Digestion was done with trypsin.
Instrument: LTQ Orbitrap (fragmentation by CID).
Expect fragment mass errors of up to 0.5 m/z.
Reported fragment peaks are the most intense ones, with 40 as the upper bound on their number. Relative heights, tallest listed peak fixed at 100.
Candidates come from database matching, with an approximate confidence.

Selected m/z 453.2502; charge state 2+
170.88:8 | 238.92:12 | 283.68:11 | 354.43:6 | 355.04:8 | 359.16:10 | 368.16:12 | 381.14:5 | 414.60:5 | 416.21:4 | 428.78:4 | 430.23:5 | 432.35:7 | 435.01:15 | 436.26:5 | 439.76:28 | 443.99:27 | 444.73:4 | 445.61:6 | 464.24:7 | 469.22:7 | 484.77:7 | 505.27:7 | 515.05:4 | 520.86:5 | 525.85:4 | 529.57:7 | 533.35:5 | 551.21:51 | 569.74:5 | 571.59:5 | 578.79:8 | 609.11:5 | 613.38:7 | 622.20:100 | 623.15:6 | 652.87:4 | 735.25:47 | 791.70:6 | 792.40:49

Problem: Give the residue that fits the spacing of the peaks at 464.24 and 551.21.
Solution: Difference 86.97, in line with serine (S) (residue mass 87.03).

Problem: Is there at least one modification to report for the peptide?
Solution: None.

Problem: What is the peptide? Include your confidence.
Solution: IGIASSTEK (confidence 0.99)

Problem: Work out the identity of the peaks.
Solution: b2 170.88, b4 355.04, y3-H2O or y7-H2O^2+ 359.16, y7^2+ 368.16, precursor-H2O^2+ 443.99, y4 464.24, y5 551.21, y6 622.20, y6 isotope 623.15, y7 735.25, y8 792.40

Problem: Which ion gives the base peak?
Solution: The ion observed at m/z 622.20 is y6. It represents the last 6 residues (ASSTEK), charge 1+.